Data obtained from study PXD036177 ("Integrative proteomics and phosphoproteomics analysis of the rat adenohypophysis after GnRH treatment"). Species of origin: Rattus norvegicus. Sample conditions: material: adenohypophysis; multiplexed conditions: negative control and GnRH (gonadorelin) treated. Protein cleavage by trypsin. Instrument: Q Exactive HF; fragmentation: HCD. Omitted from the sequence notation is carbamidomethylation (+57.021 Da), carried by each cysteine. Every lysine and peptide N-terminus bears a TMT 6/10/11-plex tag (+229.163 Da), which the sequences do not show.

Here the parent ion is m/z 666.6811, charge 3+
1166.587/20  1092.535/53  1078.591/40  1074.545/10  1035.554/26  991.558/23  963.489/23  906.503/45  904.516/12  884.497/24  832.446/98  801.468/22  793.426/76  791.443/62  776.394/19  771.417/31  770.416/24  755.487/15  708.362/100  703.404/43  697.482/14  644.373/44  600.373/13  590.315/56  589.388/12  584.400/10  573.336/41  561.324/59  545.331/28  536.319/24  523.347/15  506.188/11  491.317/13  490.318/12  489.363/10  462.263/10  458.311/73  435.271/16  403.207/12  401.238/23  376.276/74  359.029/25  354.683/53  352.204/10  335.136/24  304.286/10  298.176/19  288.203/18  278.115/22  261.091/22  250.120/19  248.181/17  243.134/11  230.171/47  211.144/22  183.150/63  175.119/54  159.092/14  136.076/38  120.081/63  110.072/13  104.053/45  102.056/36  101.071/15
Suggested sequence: MTQLEMEIQETFLR
Estimated confidence: 99%
Lower-ranked matches: none in contention
Formula: C84[13C]4H145N20[15N]O27S2 | Cleavages seen: 11 of 13 | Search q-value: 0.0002 | Organism: Rattus norvegicus | Neutral mass: 1997.021 Da
Fragment ions: 175.119 y1 | 288.203 y2 | 435.271 y3 | 536.319 y4 | 793.426 y6 | 906.503 y7 | 1035.554 y8 | 1166.587 y9 | 462.263 b2 | 590.315 b3 | 703.404 b4 | 832.446 b5 | 963.489 b6 | 1092.535 b7 | 776.394 y6-NH3 | 101.071 Imm-Q | 102.056 Imm-E | 104.053 Imm-M | 120.081 Imm-F | 230.171 cleaved tag